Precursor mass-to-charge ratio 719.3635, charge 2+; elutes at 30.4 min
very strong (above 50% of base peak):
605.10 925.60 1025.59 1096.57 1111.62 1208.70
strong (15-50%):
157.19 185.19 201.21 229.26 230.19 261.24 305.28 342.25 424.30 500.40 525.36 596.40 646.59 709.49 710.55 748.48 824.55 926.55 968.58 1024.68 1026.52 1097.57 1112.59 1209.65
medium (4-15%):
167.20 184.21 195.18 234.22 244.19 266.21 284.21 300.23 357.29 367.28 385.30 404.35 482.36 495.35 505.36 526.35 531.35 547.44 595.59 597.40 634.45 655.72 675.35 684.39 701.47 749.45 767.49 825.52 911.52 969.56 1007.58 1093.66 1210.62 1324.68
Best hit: LDLAGGYNETVASK
Posterior probability: 0.99
Could also be: n/a
PTMs: none | Elemental formula: C62H100N16O23 | Precursor error: -1.6 ppm | Matched intensity: 39% | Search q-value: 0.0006
Assigned peaks: y10 at 1025.59 | y11 at 1096.57 | y12 at 1209.65 | y10 13C at 1026.52 | y12-H2O++ at 596.40 | b2 at 229.26 | y11 13C at 1097.57 | b3 at 342.25 | y9 at 968.58 | y7 at 748.48 | a2 at 201.21 | y3 at 305.28 | y5 at 505.36 | y8 at 911.52 | a4 at 385.30 | y4 at 404.35 | y2 at 234.22 | y12 13C at 1210.62 | y9 13C at 969.56 | y6 at 634.45 | y13 at 1324.68 | y7 13C at 749.45 | y10-H2O at 1007.58

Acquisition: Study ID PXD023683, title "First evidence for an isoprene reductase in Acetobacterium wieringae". Experimental condition: organism: enrichment culture (Acetobacterium wieringae and Comamonas sp.); material: cells; medium: H2/bicarbonate minimal medium; treatment: no isoprene; time: 10 days. Proteolysis was carried out with trypsin. Recorded with HCD fragmentation (instrument: Orbitrap Fusion Lumos). Fragment tolerance: 0.5 m/z.